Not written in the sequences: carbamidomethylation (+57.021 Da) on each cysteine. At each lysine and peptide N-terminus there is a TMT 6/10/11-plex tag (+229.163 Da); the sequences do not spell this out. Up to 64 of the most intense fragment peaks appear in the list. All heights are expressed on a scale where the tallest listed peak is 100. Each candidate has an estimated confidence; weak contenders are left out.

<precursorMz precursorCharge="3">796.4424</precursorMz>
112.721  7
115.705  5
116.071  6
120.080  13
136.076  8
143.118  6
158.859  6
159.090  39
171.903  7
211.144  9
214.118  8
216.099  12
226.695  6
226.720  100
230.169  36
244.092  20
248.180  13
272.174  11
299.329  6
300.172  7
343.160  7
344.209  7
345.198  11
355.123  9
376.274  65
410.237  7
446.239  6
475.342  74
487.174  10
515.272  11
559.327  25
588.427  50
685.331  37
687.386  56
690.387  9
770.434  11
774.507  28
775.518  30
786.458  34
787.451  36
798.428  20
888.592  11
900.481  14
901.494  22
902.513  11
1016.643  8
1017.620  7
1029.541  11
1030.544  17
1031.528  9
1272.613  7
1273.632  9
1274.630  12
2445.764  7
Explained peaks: 159.090 W immonium | 214.118 int(VN) | 216.099 int(NE-28) | 230.169 cleaved tag | 244.092 int(NE) | 272.174 int(LW-28) | 300.172 int(LW) | 343.160 int(VNE) | 345.198 b1 | 376.274 y1 | 446.239 b2 | 475.342 y2 | 487.174 int(NEQD) | 559.327 b3 | 588.427 y3 | 687.386 b4 | 774.507 y4 | 786.458 b5 | 900.481 b6 | 1016.643 y6 | 1029.541 b7 | 1272.613 b9 | 1273.632 b9 13C | 1274.630 b9 13C2
Hits:
  DTLQVNEQDVELWIVK [99%]
Formula: C102[13C]8H177N23[15N]2O33
Theoretical neutral mass: 2386.3150 Da
Backbone bonds with an ion: 13 of 15
Observed mass: 2386.305 Da

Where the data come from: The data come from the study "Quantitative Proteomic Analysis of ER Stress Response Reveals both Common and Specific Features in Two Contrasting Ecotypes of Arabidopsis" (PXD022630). This one is from Arabidopsis thaliana. The sample: material: whole seedlings. Protein cleavage by trypsin. Instrument: Q Exactive; fragmentation: HCD.